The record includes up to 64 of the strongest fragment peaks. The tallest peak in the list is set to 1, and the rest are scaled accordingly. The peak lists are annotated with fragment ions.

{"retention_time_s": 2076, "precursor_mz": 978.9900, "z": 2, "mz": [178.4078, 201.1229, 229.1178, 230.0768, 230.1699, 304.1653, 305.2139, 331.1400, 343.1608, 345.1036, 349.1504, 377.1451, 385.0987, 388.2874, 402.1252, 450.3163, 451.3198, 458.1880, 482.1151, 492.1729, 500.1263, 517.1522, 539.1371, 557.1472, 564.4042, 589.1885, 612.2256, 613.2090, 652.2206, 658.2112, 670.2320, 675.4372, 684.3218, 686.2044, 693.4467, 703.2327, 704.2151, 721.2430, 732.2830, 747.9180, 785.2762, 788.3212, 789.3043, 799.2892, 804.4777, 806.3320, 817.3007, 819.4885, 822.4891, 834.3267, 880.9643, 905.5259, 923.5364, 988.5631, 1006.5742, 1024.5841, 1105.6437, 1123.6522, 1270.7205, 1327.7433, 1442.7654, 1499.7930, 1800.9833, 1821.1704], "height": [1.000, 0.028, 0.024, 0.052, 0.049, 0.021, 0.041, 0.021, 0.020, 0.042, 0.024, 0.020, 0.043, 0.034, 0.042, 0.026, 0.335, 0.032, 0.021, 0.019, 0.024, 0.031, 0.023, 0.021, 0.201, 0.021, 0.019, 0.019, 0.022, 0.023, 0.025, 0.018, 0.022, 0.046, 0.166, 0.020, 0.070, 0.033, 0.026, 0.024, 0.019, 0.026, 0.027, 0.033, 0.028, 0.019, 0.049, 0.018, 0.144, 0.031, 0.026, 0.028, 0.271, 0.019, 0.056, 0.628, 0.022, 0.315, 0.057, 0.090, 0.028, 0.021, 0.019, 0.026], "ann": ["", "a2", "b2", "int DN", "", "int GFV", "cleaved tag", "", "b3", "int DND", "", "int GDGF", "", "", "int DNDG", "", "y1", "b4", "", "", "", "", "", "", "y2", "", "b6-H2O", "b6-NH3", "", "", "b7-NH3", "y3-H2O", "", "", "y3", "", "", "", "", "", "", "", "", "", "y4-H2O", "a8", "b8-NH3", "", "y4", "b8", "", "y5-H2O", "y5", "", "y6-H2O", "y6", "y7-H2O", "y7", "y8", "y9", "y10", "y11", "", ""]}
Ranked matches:
1) IDNDGDGFVTTEELK[TMTpro]	almost certain
Modified residues: a TMTpro tag on K15; Calculated monoisotopic mass: 1955.9649 Da; Precursor error: +0.3 ppm; Backbone bonds with an ion: 13 of 14; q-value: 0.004; Source protein: Reticulocalbin-1 (RCN1, Q15293); Protein positions: 91-105; Taxon: Homo sapiens; Order not fixed by the main ion series: I1-D2

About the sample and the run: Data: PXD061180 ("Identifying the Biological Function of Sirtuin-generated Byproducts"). The sample originates from Homo sapiens. Enzyme used for proteolysis: trypsin. Spectra were acquired by HCD fragmentation; the instrument was Orbitrap Fusion Lumos.